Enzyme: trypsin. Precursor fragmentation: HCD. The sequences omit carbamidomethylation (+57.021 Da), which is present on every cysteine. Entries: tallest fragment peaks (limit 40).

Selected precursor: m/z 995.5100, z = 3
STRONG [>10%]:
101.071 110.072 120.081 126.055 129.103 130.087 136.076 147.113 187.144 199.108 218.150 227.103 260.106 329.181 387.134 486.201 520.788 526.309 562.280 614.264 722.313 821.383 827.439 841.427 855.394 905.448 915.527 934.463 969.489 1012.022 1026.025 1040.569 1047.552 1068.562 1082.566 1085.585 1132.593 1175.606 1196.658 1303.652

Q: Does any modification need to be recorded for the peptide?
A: Yes, acetylation on the N-terminus.

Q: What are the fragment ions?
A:
101.071  Imm-Q
129.103  y1-H2O
130.087  y1-NH3
147.113  y1
199.108  int PE-CO
218.150  y2
227.103  int PE
260.106  int CV
329.181  y3-H2O
387.134  int PEC
486.201  int PECV
526.309  b4
562.280  y5
722.313  y6
821.383  y7
841.427  b14 2+
905.448  b15 2+
934.463  y8
969.489  b16 2+
1026.025  b17 2+
1040.569  a9
1047.552  y9
1068.562  b9
1082.566  b18 2+
1175.606  y10
1196.658  b10
1303.652  y11

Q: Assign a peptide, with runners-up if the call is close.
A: (+42.01)-AQKRPACTLKPECVQQLLVCSQEAK (confidence 0.99)

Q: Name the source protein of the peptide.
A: Cytidine deaminase (CDA, P32320), residues 2 to 26.

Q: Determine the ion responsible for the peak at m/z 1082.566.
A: The ion b18 2+ gives the peak at m/z 1082.566; it corresponds to the first 18 residues (AQKRPACTLKPECVQQLL), charge 2+.

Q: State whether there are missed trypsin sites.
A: Count: 1. Location: after K3.